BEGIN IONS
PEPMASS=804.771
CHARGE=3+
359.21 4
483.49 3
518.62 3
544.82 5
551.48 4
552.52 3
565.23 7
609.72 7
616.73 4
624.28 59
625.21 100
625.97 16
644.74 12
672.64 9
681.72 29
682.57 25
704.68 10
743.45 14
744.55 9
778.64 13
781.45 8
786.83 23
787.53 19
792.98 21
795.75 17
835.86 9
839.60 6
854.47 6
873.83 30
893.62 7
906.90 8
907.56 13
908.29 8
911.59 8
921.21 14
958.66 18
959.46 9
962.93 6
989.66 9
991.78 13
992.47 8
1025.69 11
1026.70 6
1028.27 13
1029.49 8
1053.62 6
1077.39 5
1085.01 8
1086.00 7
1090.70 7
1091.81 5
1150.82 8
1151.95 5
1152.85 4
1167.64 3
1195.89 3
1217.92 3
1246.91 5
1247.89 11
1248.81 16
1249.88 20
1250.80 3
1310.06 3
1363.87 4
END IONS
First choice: AK(+8)ADSYVPYTIAVNGTSTPILSK(+8), probability 99%
Mods: a heavy SILAC label on K2 and a heavy SILAC label on K23; Calculated mass: 2411.2919 Da; Backbone bonds with an ion: 6 of 22; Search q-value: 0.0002; From protein: 65 kDa membrane protein (NWMN_1872, A6QIG2); Location: 475-497; Organism: Staphylococcus aureus; Measured neutral mass: 2411.291 Da
Explained peaks: 609.72 is b11++, 743.45 is b7, 786.83 is y15++, 835.86 is y16++, 854.47 is y8, 893.62 is y9-H2O, 911.59 is y9, 1025.69 is y10, 1026.70 is y10 13C, 1195.89 is y12

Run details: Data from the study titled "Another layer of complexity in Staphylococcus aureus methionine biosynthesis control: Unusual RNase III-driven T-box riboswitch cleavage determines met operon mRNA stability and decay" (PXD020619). Organism of origin: Staphylococcus aureus subsp. aureus str. Newman. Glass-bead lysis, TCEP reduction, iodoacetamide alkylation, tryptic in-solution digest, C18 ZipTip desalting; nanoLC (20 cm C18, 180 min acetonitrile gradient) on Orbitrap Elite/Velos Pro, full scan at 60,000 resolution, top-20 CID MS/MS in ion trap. The sample: strain: Newman; material: cells; medium: chemically defined medium without methionine; treatment: methionine addition after methionine deprivation; dose: 10 mM methionine. Proteins were cut into peptides with trypsin. Fragment masses are of low resolution, good to about 0.5 m/z.